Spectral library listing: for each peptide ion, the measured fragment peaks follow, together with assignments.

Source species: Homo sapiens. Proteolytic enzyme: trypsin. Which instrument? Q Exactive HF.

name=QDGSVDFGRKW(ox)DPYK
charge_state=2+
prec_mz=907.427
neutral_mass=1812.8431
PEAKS
129.102	29 = y1-18
130.086	13 = y1-17
133.043	4
136.075	14 = immonium Y
138.054	4
147.112	22 = y1
166.061	5
175.119	8
217.587	5
220.108	4
221.128	4
226.118	4
232.140	11
233.128	12 = int. PY-28
237.132	6
244.092	4 = b2
244.164	4
261.122	18 = int. PY
279.132	6
310.176	15 = y2
353.108	4
371.115	5 = b4-17
389.217	5 = y3-18
407.227	100 = y3
424.183	4
460.234	4
522.257	7 = y4
584.226	9 = b6-18
594.221	5
602.235	5 = b6
606.809	4 = y9(2+)
706.318	16 = y5-18
724.337	5 = y5
736.397	5
785.882	11 = y13(2+)
786.870	5
806.386	15
809.446	8
825.383	4
834.874	4 = y14-17(2+)
844.447	51
847.434	4
889.417	4
890.405	6
898.422	17 = parent-18(2+)
898.912	28 = parent-17(2+)
904.399	9
951.434	4
979.433	4
1003.462	4
1065.544	5 = y8
1073.506	8 = b10-17
1074.524	4
1090.524	12 = b10
1164.535	11
1212.625	12 = y9
1213.609	6
1327.650	6 = y10
1348.568	5
1389.606	10 = b12-18
1390.606	24 = b12-17
1392.580	4
1407.621	34 = b12
1426.671	3
ID confidence: 90%